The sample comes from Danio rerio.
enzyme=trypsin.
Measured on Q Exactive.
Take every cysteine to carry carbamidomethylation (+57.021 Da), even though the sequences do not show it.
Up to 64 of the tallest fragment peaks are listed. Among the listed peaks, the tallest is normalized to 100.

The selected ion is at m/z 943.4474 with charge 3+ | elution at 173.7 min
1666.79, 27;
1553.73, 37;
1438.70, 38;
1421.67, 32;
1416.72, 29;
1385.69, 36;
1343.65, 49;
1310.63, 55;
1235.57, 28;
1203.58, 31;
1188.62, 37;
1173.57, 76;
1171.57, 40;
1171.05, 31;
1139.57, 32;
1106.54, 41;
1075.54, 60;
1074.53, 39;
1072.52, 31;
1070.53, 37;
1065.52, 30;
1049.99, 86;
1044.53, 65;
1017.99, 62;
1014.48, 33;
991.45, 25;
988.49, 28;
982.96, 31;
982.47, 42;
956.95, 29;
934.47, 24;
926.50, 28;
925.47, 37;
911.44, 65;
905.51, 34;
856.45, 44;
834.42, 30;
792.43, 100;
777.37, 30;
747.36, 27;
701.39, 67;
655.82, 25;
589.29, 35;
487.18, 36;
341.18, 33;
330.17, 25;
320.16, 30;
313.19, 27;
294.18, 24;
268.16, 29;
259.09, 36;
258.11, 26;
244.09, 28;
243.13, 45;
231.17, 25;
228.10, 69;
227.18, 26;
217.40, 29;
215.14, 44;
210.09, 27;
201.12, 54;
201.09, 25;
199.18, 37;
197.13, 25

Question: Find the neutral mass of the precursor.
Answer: Subtract 1.00728 from the m/z and multiply the result by 3: 2827.320 Da.

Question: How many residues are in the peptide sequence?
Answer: 26 residues in total.

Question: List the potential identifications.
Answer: ASSLEEIADM[Oxidation]VLDQHETSGPLGEEVR
P(correct): 0.99

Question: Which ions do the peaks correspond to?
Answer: 589.29 (y5), 856.45 (y8), 1044.53 (y10), 1173.57 (y11), 1310.63 (y12), 655.82 (y12++), 1438.70 (y13), 1553.73 (y14), 777.37 (y14++), 1666.79 (y15), 956.95 (y17++), 1014.48 (y18++), 1049.99 (y19++), 1106.54 (y20++), 1171.05 (y21++), 1235.57 (y22++), 925.47 (y9-H2O), 1421.67 (y13-NH3), 982.47 (y18-CH4SO++), 1017.99 (y19-CH4SO++), 1074.53 (y20-CH4SO++), 1203.58 (y22-CH4SO++), 228.10 (b3-H2O), 341.18 (b4-H2O), 268.16 (int(GPL)), 330.17 (int(SLE))

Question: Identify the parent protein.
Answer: Sodium-driven chloride bicarbonate exchanger isoform X1 (slc4a10a, A0AC58GS41), residues 193 to 218.